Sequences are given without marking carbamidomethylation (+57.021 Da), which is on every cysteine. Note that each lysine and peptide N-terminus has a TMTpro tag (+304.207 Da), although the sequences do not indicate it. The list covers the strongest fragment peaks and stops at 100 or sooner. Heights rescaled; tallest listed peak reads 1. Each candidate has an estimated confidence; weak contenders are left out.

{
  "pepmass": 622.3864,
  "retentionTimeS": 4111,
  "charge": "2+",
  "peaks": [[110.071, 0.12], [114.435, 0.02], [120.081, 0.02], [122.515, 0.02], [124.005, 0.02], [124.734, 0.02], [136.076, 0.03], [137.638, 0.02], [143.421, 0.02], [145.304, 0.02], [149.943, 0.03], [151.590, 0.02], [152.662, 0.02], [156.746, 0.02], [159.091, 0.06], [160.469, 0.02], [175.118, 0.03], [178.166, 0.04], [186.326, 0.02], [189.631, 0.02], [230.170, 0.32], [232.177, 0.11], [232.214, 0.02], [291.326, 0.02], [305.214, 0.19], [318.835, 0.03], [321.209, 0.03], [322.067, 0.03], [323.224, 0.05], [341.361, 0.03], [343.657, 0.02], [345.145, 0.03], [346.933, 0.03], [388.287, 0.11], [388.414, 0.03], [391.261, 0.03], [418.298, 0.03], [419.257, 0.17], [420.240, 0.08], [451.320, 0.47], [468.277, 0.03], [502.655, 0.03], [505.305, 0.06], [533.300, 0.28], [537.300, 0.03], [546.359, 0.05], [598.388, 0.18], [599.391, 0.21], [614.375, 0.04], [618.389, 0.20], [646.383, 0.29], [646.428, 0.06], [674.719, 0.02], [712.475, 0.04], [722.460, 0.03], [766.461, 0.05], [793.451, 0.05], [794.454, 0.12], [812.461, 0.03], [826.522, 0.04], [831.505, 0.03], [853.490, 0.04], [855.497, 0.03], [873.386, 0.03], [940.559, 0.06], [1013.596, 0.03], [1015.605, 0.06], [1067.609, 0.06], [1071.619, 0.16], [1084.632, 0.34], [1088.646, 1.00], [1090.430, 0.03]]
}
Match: LGGGGFK (0.65)
Precursor neutral mass: 1242.758 Da
Fragment matches:
* 451.320 = y1
* 598.388 = y2
* 418.298 = b1
* 646.383 = b5
* 793.451 = b6
* 618.389 = a5
* 120.081 = imm(F)
* 305.214 = cleaved tag

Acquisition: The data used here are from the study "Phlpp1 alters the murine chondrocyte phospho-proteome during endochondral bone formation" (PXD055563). Origin (species): Mus musculus. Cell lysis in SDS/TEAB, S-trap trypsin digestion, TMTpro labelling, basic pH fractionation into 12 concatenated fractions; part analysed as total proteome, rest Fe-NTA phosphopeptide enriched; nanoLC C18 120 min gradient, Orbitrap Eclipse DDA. The sample: material: chondrocytes; extract: total protein (unenriched); fraction: 04. Proteins were cut into peptides with trypsin.